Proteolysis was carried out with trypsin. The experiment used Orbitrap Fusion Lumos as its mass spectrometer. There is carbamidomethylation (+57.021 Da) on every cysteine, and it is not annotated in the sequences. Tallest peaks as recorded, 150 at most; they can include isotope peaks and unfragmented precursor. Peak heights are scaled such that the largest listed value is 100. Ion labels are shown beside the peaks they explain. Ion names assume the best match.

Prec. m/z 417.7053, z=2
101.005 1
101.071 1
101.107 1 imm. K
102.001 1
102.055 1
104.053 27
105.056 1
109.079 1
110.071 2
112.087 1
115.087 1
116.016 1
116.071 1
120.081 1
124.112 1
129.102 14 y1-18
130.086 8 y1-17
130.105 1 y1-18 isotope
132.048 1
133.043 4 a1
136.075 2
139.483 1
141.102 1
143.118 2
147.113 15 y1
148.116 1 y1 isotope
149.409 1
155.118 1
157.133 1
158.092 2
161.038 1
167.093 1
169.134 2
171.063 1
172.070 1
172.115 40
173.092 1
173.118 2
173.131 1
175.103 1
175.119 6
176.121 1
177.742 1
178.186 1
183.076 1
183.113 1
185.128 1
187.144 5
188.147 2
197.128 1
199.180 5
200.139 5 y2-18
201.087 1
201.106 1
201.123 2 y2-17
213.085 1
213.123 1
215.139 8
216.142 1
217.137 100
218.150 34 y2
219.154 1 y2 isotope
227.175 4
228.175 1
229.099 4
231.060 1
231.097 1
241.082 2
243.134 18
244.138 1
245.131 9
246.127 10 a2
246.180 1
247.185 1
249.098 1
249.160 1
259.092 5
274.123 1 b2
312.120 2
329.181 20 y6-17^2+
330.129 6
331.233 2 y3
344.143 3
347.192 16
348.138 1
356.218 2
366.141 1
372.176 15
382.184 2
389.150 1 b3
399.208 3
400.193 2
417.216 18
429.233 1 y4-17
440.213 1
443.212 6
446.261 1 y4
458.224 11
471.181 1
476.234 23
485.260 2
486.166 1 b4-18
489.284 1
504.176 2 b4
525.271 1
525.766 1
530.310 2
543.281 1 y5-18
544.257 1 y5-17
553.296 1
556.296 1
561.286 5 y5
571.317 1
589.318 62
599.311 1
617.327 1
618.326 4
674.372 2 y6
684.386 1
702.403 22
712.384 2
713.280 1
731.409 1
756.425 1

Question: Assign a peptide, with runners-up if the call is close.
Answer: CLDDIAK [99%]

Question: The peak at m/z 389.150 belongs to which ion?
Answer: m/z 389.150 corresponds to b3, i.e. the first 3 residues (CLD), charge 1+.

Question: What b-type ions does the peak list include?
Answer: b2, b3 and b4.

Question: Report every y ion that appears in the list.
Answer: y1, y2, y3, y4, y5 and y6.

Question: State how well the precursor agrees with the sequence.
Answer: The error is +0.9 ppm relative to the theoretical m/z of 417.7049.